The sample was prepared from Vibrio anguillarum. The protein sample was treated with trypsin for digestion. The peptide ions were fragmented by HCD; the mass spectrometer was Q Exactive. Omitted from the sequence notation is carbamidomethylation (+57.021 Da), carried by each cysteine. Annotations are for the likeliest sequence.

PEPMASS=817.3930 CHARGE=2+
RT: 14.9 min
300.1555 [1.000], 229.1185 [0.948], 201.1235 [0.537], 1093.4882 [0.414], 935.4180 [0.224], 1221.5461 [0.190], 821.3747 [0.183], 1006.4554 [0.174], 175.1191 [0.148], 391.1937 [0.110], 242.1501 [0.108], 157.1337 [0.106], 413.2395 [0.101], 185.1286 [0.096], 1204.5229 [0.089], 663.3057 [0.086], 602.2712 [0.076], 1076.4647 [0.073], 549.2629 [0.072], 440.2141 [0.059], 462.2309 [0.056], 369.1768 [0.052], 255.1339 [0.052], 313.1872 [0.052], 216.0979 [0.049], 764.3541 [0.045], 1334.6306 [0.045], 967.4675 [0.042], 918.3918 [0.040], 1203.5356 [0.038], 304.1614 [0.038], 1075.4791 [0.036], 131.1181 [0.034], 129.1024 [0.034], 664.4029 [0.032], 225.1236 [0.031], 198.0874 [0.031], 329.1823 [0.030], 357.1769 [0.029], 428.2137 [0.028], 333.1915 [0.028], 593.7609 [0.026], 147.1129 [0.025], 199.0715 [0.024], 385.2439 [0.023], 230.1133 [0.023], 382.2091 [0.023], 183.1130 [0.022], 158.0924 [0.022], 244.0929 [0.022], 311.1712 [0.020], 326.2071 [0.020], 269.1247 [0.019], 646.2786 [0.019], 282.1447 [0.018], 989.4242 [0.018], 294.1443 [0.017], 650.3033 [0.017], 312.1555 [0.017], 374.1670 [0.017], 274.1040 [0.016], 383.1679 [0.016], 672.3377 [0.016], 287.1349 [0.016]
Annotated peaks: 157.1337 int LA-CO, 158.0924 y(1)-NH3, 175.1191 y(1), 185.1286 int LA, 198.0874 int QS-H2O, 201.1235 a(2), 216.0979 int QS, 229.1185 b(2), 242.1501 int LQ, 282.1447 b(3)-H2O, 287.1349 y(2)-NH3, 300.1555 b(3), 304.1614 y(2), 311.1712 int LQS-H2O, 313.1872 int ALQ, 329.1823 int LQS, 374.1670 y(3)-NH3, 385.2439 a(4), 391.1937 y(3), 413.2395 b(4), 462.2309 y(4), 549.2629 y(5), 602.2712 y(12)-H2O(2+), 646.2786 y(6)-NH3, 663.3057 y(6), 764.3541 y(7), 821.3747 y(8), 918.3918 y(9)-NH3, 935.4180 y(9), 989.4242 y(10)-NH3, 1006.4554 y(10), 1075.4791 y(11)-H2O, 1076.4647 y(11)-NH3, 1093.4882 y(11), 1203.5356 y(12)-H2O, 1204.5229 y(12)-NH3, 1221.5461 y(12), 1334.6306 y(13)
Sequence: DLALQSANGTNSASER
Probability: 99%
Alternatives: none close
Error: +0.7 ppm | Share of listed intensity explained: 88% | Neutral mass: 1632.771 Da